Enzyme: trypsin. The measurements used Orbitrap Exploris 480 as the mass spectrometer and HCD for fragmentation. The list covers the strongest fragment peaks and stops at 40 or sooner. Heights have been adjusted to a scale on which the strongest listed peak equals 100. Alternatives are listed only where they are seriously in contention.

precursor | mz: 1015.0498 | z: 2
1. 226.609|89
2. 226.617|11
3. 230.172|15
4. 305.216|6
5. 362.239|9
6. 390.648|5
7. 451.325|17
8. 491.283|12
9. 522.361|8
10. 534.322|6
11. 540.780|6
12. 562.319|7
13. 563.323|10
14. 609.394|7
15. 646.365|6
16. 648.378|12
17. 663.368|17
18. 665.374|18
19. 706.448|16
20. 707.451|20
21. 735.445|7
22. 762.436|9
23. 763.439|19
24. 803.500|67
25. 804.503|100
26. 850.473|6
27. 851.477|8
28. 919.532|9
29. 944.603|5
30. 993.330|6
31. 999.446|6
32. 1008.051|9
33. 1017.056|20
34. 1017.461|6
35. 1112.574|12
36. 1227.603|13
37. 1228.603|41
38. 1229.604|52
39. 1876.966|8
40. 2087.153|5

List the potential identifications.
{"(tmtpro)-GEATVSFDDPPSAK(tmtpro)": "confident, 99%"}

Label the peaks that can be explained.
{"y5": 803.500, "y1": 451.325, "b4": 663.368, "y4": 706.448, "b2": 491.283, "b5": 762.436, "b1": 362.239, "y2": 522.361, "y3": 609.394, "b3": 562.319, "a3": 534.322, "cleaved tag": 305.216}

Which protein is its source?
RNA-binding protein FUS (Fus, P56959), residues 328 to 341; the same sequence is also encoded elsewhere (other genes: 3).

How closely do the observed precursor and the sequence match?
The error is +9.3 ppm relative to the theoretical m/z of 1015.0403.